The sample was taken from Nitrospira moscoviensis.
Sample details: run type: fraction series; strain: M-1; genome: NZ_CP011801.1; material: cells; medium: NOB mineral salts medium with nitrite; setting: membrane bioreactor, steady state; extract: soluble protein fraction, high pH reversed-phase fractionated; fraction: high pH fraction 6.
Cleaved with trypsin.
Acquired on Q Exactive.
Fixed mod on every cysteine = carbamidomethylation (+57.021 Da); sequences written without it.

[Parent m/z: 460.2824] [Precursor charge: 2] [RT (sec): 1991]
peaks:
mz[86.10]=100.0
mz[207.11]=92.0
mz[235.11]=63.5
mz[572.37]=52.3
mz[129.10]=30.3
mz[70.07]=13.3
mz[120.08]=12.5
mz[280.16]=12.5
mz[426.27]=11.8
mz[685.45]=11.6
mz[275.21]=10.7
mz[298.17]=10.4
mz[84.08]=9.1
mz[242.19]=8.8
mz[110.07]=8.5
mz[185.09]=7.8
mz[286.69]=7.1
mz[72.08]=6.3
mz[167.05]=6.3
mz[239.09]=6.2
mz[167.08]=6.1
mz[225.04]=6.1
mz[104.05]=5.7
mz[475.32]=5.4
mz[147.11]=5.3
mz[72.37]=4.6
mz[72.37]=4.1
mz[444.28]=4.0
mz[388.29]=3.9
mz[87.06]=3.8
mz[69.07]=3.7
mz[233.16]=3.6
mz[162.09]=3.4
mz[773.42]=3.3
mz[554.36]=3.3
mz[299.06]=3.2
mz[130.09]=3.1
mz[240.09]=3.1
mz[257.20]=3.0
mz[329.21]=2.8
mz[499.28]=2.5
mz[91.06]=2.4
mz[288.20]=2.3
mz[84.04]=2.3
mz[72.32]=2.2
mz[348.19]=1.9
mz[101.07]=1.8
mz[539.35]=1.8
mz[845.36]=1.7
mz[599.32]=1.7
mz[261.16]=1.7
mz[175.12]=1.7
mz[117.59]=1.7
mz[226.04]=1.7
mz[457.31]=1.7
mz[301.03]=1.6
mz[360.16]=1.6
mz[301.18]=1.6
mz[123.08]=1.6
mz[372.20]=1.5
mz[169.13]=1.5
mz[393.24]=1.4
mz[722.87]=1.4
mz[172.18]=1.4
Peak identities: 147.11 y1 +K, 275.21 y2 +K, 388.29 y3 +L, 475.32 y4 +S, 572.37 y5 +P, 286.69 y5 2+, 685.45 y6 +I, 235.11 b2 +SF, 348.19 b3 +I, 129.10 y1-H2O, 130.09 y1-NH3, 257.20 y2-H2O, 457.31 y4-H2O, 554.36 y5-H2O, 207.11 a2, 167.08 int PS-H2O, 185.09 int PS, 233.16 int FI-CO, 242.19 int LK, 261.16 int FI, 280.16 int IPS-H2O, 298.17 int IPS, 329.21 int SLK, 426.27 int PSLK, 70.07 imm. P, 84.08 imm. K-NH3, 86.10 imm. L/I, 120.08 imm. F
Likeliest peptide: SFIPSLKK 99%
Modified residues: none | Cleavages seen: 6 of 7 | From protein: Histidinol dehydrogenase (hisD, A0A0K2G8J1) | Measured neutral mass: 918.550 Da | Order not shown by the fragments: S1-F2